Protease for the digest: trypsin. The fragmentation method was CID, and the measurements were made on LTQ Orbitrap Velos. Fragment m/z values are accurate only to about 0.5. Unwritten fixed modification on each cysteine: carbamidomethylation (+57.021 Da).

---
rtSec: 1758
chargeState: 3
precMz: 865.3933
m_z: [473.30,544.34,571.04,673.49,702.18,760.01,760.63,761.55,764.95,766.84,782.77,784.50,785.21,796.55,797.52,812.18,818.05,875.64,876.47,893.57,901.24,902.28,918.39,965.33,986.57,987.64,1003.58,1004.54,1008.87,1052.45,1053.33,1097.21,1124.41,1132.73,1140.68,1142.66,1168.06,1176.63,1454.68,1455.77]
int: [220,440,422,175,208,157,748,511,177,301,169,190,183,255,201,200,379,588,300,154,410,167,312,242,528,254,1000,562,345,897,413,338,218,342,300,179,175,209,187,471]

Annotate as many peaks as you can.
473.30  y4
544.34  y5 +A
673.49  y6 +E
760.63  y7 +S
875.64  y8 +D
1003.58  y9 +Q
1140.68  y10 +H
571.04  y10²⁺
901.24  y15²⁺
965.33  y16²⁺ +Q
1008.87  y17²⁺ +S
1052.45  y18²⁺ +S
784.50  y20³⁺ +SC
818.05  y21³⁺ +T
893.57  b8
1454.68  b12
796.55  b13²⁺ +H
918.39  b15²⁺ +QD
1097.21  b19²⁺
876.47  y8+i
1004.54  y9+i

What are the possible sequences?
(ac)-TTSCSSQVRQNYHQDSEAAINR
How sure: 99%

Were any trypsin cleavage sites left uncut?
1 (after R9).

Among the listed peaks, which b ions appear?
b8, b12, b13, b15 and b19.

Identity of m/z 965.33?
The ion y16²⁺ gives the peak at m/z 965.33; it corresponds to the last 16 residues (QVRQNYHQDSEAAINR), charge 2+.